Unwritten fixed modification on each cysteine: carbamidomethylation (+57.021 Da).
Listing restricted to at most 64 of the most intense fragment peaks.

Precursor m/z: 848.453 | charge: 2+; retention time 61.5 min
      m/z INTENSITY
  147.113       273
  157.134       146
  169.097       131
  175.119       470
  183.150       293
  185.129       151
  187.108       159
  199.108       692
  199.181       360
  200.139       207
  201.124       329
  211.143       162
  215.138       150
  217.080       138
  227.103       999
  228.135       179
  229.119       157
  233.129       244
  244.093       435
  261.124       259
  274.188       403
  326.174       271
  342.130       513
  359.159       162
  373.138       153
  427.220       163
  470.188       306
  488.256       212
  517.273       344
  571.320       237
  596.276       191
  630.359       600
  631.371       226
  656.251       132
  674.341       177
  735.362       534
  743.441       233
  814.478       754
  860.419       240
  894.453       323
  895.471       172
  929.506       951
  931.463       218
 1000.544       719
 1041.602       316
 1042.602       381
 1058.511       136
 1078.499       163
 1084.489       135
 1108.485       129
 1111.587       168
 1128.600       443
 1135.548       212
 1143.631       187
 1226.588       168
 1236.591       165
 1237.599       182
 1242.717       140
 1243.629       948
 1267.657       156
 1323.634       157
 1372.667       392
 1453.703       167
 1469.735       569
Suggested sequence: LLPEDQADAILNEVR
Assignment confidence: near certain, 99%
Close rivals: none close
PTMs: none | Monoisotopic mass: 1694.8839 Da | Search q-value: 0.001 | Stretches of unproven order: N12-E13
Peak identities: AI-CO internal 157.134; y(1) 175.119; LP-CO internal 183.150; AI internal 185.129; PE-CO internal 199.108; a(2) 199.181; LN-CO internal 200.139; EV-CO internal 201.124; LP internal 211.143; PE internal 227.103; LN internal 228.135; EV internal 229.119; DQ internal 244.093; y(2) 274.188; PED internal 342.130; EDQ internal 373.138; PEDQ internal 470.188; y(4) 517.273; y(5) 630.359; PEDQAD internal 656.251; y(13)++ 735.362; y(6) 743.441; y(7) 814.478; y(8) 929.506; y(9) 1000.544; y(10)-NH3 1111.587; y(10) 1128.600; y(11) 1243.629; y(12) 1372.667; y(13) 1469.735

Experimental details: Proteins were proteolysed with trypsin. Instrument for these spectra: Orbitrap Fusion Lumos.